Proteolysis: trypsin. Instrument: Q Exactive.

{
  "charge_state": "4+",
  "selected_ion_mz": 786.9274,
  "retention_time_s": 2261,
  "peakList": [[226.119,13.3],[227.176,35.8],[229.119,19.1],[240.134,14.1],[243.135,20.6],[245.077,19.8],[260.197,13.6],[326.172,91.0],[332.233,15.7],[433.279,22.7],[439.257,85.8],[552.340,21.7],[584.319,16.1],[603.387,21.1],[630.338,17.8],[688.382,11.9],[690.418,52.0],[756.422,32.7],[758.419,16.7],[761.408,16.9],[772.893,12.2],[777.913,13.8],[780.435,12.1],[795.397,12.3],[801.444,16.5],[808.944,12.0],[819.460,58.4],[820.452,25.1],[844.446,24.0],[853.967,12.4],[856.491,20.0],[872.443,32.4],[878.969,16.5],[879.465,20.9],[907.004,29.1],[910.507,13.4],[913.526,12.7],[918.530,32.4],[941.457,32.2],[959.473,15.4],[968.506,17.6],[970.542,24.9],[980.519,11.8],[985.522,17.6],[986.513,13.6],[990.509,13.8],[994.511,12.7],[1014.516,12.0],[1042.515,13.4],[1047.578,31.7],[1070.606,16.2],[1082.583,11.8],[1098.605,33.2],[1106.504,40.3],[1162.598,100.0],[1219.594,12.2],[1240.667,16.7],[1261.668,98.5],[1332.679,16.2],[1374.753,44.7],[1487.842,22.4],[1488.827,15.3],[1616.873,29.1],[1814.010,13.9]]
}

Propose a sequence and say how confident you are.
IIGGPRVYGGQSM(ox)PVELIVDEVESGLTGKK (90%)

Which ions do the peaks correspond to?
m/z 227.176: b2
m/z 229.119: int VE
m/z 243.135: int EL
m/z 245.077: int DE
m/z 326.172: int PVE
m/z 332.233: y3
m/z 433.279: y4
m/z 439.257: int PVEL
m/z 552.340: int PVELI
m/z 584.319: b12-H2O(2+)
m/z 603.387: y6
m/z 630.338: int PRVYGG
m/z 690.418: y7
m/z 801.444: y8-H2O
m/z 808.944: y15(2+)
m/z 819.460: y8
m/z 907.004: y17(2+)
m/z 913.526: b9
m/z 918.530: y9
m/z 970.542: b10
m/z 980.519: y18(2+)
m/z 1047.578: y10
m/z 1098.605: b11
m/z 1162.598: y11
m/z 1261.668: y12
m/z 1332.679: b13
m/z 1374.753: y13
m/z 1487.842: y14
m/z 1616.873: y15

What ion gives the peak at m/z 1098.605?
That peak, m/z 1098.605, is b11: the first 11 residues (IIGGPRVYGGQ), charge 1+.

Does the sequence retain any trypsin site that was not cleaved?
2, located after R6 and K29.

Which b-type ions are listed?
b2, b9, b10, b11 and b13.